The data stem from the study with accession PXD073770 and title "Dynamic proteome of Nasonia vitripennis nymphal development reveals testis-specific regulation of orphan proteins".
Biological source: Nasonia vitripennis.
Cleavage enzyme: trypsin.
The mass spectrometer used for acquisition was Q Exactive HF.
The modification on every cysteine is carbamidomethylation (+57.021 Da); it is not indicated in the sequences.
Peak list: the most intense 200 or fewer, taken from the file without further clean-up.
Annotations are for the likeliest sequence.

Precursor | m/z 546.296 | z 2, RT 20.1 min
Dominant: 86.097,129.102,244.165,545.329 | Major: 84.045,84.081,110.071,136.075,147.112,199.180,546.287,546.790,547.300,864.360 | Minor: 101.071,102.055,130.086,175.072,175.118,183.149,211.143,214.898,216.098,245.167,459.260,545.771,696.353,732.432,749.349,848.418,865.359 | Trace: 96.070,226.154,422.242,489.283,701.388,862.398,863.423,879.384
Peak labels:
m/z 84.045: immonium Q-NH3
m/z 84.081: immonium K-NH3
m/z 101.071: immonium Q
m/z 129.102: y1-H2O
m/z 130.086: y1-NH3
m/z 147.112: y1
m/z 175.072: b2
m/z 226.154: y2-H2O
m/z 244.165: y2
m/z 245.167: y2+i
m/z 422.242: y8-NH3(2+)
m/z 459.260: y9(2+)
m/z 732.432: y7
m/z 749.349: b8
m/z 848.418: b9
Likeliest peptide: SSGQGGFKVPK (confidence 99%)
Elemental formula: C48H78N14O15
Monoisotopic mass: 1090.5771 Da
Matched intensity: 40%
Bond coverage: 5 of 10
From protein: Uncharacterized protein (100463505, A0A7M6UH02)
Protein positions: 70-80
Protein's organism: Nasonia vitripennis
Precursor neutral mass: 1090.577 Da
Order not shown by the fragments: G3-Q4, G5-K8